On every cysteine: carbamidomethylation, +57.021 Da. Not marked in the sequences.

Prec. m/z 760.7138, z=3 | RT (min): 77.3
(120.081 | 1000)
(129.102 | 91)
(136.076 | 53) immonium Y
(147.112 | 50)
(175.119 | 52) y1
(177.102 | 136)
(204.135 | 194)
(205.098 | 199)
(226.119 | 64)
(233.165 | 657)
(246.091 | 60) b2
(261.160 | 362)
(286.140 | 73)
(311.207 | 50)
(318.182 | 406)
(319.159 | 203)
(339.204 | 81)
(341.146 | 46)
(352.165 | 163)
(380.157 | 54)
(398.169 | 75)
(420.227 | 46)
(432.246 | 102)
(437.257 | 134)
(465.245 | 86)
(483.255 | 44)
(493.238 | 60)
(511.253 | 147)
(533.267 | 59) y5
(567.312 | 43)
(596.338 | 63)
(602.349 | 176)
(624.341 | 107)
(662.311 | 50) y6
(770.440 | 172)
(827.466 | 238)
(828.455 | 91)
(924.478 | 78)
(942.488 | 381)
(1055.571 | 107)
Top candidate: MNYTVIGLDIAAENLQ[Deamidated]AAESR
Certainty: long shot, 35%
Other candidates: MNYTVIGLDIAAEN[Deamidated]LQAAESR, long shot, 5%; something else, toss-up, 60%
Localization is not certain.

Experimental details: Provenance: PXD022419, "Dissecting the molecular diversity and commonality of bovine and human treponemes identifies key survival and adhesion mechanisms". Sample details: material: cell pellet. The protein sample was treated with trypsin for digestion. MS/MS acquired on Q Exactive.